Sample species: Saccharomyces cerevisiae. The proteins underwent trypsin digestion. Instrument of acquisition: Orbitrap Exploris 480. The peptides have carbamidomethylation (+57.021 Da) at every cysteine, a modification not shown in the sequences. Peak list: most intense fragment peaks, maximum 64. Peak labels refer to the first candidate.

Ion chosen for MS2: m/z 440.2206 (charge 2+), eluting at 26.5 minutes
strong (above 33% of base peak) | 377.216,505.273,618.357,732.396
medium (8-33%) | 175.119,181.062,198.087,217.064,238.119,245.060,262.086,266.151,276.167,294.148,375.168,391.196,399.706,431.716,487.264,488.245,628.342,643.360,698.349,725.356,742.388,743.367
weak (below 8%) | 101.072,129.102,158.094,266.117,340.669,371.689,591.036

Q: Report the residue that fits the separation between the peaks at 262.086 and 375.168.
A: The gap equals 113.082 and corresponds to leucine or isoleucine (L/I), which has a residue mass of 113.084.

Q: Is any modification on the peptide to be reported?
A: Yes, the following: oxidation on M1.

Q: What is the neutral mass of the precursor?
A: 878.427 Da, from (m/z − 1.00728) × 2.

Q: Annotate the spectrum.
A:
mz,ion
175.119,y1 +R
276.167,y2 +T
377.216,y3 +T
505.273,y4 +Q
618.357,y5 +L
732.396,y6 +N
262.086,b2 +M[+15.9949]N
375.168,b3 +L
158.094,y1-NH3
487.264,y4-H2O
488.245,y4-NH3
198.087,b2-CH4SO
245.060,b2-NH3
101.072,imm. Q

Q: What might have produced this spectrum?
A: M[+15.9949]NLQTTR
Est. probability: 99%
Alternative assignments: none close

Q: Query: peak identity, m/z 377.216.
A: You are looking at y3 at m/z 377.216, which corresponds to the last 3 residues (TTR), charge 1+.

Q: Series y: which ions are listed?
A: y1, y2, y3, y4, y5 and y6.

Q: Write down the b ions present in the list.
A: b2 and b3.